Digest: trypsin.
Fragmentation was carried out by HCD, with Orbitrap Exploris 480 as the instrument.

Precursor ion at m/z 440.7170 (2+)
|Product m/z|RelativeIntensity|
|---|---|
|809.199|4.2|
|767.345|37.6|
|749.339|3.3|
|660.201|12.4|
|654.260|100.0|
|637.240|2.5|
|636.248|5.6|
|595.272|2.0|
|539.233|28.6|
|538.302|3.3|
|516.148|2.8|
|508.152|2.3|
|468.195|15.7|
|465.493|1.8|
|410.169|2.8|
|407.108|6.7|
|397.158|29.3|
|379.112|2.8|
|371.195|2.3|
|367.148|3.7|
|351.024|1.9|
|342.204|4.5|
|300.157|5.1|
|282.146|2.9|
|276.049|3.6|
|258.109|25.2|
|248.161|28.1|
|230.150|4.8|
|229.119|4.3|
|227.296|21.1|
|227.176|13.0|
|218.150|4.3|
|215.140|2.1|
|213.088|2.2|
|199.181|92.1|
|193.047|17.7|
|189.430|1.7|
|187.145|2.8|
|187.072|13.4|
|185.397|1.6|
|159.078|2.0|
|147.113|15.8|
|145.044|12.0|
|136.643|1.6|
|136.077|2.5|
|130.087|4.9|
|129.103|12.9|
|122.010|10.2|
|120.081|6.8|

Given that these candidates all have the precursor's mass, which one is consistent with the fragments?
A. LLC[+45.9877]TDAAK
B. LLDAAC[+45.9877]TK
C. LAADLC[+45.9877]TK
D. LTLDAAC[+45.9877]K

Best fit: B
Matched b and y ions stand at 5 for A, 9 for B, 5 for C and 4 for D.

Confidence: 99%
Fragment annotation: 654.260: y6 | 199.181: a2 | 767.345: y7 | 397.158: y3 | 539.233: y5 | 248.161: y2 | 258.109: DAA internal | 147.113: y1 | 468.195: y4 | 187.072: DA internal | 227.176: b2 | 129.103: y1-H2O | 407.108: DAAC[+45.9877] internal | 636.248: y6-H2O | 300.157: LDA internal | 130.087: y1-NH3 | 230.150: y2-H2O | 342.204: b3 | 229.119: LD internal | 749.339: y7-H2O | 637.240: y6-NH3 | 371.195: LDAA internal | 159.078: DA-CO internal